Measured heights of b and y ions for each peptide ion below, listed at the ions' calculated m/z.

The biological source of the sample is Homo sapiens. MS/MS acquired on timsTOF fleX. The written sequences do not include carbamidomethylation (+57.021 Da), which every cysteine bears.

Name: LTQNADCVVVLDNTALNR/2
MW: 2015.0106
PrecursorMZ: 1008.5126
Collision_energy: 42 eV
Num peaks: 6
916.48 100 y8
1001.47 96 b9
1015.55 23 y9
1100.54 72 b10
1114.62 55 y10
1213.69 23 y11

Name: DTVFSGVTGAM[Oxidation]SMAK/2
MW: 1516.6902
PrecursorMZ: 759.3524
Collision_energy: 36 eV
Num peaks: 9
583.26 25 y5
812.36 39 y8
864.41 7 b9
911.43 19 y9
935.45 14 b10
968.45 100 y10
1055.49 80 y11
1202.55 7 y12
1301.62 30 y13

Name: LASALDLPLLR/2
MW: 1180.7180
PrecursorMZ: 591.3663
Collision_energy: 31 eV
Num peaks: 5
839.53 47 y7
910.57 54 y8
997.60 100 y9
1007.61 55 b10
1068.64 53 y10

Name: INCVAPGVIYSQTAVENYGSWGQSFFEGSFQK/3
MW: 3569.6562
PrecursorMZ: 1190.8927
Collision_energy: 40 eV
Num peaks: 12
811.41 43 b8
842.40 22 y7
924.50 21 b9
934.92 100 y16(2+)
989.47 22 y8
999.44 86 y17(2+)
1048.97 46 y18(2+)
1076.50 27 y9
1084.49 50 y19(2+)
1087.56 36 b10
1135.01 51 y20(2+)
1174.59 38 b11

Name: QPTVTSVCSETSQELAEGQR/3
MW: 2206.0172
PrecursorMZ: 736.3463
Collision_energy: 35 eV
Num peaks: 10
560.28 44 y5
797.36 69 y14(2+)
802.41 35 y7
873.41 16 b8
891.40 49 y16(2+)
930.46 59 y8
960.45 100 b9
1017.50 85 y9
1089.49 63 b10
1118.54 71 y10

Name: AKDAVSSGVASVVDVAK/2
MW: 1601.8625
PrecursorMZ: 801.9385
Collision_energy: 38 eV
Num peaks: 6
886.46 66 b10
944.54 13 y10
973.49 52 b11
1031.57 100 y11
1118.61 100 y12
1217.67 36 y13